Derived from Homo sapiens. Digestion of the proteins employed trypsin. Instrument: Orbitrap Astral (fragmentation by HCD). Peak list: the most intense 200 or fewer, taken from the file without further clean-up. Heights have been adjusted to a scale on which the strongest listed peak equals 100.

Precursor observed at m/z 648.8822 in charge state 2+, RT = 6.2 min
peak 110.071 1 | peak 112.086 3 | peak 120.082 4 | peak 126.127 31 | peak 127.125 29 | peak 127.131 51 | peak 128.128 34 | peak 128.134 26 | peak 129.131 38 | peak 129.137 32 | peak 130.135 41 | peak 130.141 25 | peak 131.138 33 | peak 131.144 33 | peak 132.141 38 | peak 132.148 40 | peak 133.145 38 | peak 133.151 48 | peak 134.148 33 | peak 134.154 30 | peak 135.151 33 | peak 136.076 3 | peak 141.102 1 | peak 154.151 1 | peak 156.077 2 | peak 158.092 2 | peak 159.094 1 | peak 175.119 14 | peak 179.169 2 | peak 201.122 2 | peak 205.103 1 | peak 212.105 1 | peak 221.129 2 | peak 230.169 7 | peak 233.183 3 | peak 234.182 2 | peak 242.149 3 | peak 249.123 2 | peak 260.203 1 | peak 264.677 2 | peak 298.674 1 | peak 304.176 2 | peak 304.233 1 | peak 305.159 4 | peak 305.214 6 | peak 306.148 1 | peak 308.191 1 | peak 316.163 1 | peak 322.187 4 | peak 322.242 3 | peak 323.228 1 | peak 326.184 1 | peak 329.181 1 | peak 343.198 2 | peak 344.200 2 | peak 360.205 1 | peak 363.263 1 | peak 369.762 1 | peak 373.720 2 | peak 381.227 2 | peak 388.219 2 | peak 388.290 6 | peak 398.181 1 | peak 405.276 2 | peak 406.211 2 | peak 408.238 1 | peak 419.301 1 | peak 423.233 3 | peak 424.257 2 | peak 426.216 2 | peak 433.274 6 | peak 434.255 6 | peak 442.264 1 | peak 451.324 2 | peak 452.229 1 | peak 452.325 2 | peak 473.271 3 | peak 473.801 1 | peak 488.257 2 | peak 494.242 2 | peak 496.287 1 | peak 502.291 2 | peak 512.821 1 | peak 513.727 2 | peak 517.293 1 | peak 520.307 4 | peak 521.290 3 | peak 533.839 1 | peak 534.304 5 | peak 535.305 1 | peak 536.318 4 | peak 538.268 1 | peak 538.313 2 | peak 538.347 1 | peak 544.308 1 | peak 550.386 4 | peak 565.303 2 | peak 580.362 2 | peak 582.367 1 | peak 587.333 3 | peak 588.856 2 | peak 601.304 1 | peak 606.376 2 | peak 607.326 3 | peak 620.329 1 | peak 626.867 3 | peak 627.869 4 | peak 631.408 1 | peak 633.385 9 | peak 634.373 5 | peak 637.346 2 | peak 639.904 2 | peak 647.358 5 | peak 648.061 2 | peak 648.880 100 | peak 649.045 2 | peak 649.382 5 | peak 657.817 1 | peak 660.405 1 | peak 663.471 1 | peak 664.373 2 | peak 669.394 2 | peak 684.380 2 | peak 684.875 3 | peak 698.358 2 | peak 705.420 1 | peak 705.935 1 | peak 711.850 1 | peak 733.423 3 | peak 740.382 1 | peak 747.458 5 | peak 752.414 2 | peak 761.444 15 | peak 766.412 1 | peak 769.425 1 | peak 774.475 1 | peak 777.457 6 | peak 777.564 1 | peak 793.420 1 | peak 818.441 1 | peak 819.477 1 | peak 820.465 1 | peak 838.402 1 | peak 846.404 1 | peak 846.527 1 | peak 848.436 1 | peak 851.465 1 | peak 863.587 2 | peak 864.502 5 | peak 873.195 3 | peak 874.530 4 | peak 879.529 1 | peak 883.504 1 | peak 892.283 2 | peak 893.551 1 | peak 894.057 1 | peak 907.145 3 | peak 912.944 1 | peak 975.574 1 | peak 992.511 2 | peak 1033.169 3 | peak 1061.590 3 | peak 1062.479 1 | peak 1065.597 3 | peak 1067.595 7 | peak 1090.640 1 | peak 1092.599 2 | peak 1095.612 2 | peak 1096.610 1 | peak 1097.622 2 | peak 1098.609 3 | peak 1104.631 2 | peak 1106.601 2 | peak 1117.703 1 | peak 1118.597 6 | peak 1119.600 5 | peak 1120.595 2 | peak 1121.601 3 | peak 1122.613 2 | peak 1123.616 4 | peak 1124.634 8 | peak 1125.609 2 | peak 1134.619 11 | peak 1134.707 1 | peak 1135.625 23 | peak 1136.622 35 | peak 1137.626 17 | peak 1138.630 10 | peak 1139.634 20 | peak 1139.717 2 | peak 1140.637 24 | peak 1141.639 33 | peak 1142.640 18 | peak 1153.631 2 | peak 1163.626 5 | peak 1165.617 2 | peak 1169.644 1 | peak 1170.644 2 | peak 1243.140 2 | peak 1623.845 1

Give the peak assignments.
175.12 y1 +R | 322.19 y2 +F | 423.23 y3 +T | 536.32 y4 +L | 664.37 y5 +Q | 777.46 y6 +L | 864.50 y7 +S | 433.27 b1 +(+304.21)-Q | 520.31 b2 +S | 633.39 b3 +L | 761.44 b4 +Q | 874.53 b5 +L | 975.57 b6 +T | 158.09 y1-NH3 | 304.18 y2-H2O | 305.16 y2-NH3 | 406.21 y3-NH3 | 502.29 b2-H2O | 1104.63 b7-H2O | 405.28 a1 | 648.88 p++ | 329.18 int SLQ | 343.20 int QLT | 442.26 int SLQL | 112.09 immonium R-NH3 | 120.08 immonium F | 305.21 whole tag | 126.13 reporter | 127.13 reporter | 127.13 reporter | 128.13 reporter | 128.13 reporter | 129.13 reporter | 129.14 reporter | 130.14 reporter | 130.14 reporter | 131.14 reporter | 131.14 reporter | 132.14 reporter | 132.15 reporter | 133.15 reporter | 133.15 reporter | 134.15 reporter | 134.15 reporter | 135.15 reporter | 649.38 p++ isotope

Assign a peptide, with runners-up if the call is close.
(+304.21)-QSLQLTFR
Match confidence: 99%

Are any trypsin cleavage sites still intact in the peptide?
No missed sites.

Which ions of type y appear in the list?
y1, y2, y3, y4, y5, y6 and y7.

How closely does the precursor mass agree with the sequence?
By calculation the m/z is 648.8834, which means an error of -1.8 ppm.

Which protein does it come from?
Zinc finger ZZ-type and EF-hand domain-containing protein 1 (ZZEF1, O43149), residues 891 to 898.